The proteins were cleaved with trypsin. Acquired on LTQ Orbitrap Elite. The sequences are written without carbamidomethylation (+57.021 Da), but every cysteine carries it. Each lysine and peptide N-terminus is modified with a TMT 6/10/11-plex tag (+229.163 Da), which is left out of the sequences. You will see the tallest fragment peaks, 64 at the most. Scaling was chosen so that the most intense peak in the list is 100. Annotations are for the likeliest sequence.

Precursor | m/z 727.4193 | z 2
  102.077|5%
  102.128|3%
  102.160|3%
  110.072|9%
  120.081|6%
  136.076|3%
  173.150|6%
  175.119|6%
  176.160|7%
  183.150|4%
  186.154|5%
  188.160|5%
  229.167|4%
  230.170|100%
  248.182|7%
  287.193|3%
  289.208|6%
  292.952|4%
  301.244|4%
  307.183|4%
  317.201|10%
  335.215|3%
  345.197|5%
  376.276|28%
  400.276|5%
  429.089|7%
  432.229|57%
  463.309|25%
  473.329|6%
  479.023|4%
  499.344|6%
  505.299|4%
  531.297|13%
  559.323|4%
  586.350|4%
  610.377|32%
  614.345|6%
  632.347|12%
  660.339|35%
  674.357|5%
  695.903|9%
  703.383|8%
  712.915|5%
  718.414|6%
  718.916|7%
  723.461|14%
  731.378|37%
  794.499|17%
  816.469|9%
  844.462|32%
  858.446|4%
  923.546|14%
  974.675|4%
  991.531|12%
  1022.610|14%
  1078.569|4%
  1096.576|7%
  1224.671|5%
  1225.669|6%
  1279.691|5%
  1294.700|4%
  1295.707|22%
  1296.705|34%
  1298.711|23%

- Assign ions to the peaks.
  {"y1": 376.276, "y2": 463.309, "y3": 610.377, "y4": 723.461, "y5": 794.499, "y6": 923.546, "y7": 1022.610, "b1": 317.201, "b2": 432.229, "b3": 531.297, "b4": 660.339, "b5": 731.378, "b6": 844.462, "b7": 991.531, "b8": 1078.569, "a1": 289.208, "a4": 632.347, "a5": 703.383, "a6": 816.469, "parent-H2O²⁺": 718.414, "immonium F": 120.081, "tag ion": 230.170, "parent-H2O²⁺ isotope": 718.916}

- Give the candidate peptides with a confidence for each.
  SDVEAIFSK - 0.99